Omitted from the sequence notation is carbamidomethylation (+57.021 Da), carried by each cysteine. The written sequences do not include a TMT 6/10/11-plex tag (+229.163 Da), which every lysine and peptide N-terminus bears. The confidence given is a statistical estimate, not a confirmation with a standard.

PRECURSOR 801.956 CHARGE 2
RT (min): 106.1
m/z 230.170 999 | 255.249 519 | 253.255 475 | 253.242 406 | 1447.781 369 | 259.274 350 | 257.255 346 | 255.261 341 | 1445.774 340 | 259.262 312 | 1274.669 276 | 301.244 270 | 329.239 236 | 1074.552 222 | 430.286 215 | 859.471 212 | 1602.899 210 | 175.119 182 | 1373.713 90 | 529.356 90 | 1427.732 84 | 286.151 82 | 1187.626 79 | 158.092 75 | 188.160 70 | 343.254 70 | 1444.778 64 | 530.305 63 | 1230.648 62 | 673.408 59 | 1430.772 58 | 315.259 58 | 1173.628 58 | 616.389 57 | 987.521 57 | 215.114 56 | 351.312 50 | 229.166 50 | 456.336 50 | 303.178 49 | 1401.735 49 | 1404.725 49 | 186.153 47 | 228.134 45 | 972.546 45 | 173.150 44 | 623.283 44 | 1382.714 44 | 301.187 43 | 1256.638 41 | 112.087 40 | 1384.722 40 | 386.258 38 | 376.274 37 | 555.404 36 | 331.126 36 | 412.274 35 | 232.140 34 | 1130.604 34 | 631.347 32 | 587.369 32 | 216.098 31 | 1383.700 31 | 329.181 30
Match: VTVSGEGLTGGIAGR
Conf.: 99%
Other candidates: none
Modifications: only the fixed ones
Monoisotopic mass: 1601.8940 Da
Explained intensity: 44%
Bond coverage: 11 of 14
Source protein: Filamin (MGAL_10B000650, A0A8B6DL76)
Residues: 1835-1849
Order not shown by the fragments: E6-G7, G10-I12
Fragment assignments: R-NH3 immonium = 112.087; y1-NH3 = 158.092; y1 = 175.119; y2-NH3 = 215.114; internal TGG = 216.098; internal GGI = 228.134; tag ion = 230.170; y2 = 232.140; y3-NH3 = 286.151; a1 = 301.244; y3 = 303.178; internal GLTG = 329.181; b1 = 329.239; internal SGEG = 331.126; b2-H2O = 412.274; b2 = 430.286; b3 = 529.356; y6 = 530.305; b4 = 616.389; y7 = 631.347; b5 = 673.408; b7 = 859.471; b8 = 972.546; y11 = 987.521; y12 = 1074.552; y13 = 1173.628; y14 = 1274.669; precursor = 1602.899

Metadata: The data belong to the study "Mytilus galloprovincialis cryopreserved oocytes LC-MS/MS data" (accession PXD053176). The sample under study is from Mytilus galloprovincialis. Digestion protease: trypsin. Tandem mass spectra were obtained on LTQ Orbitrap Elite.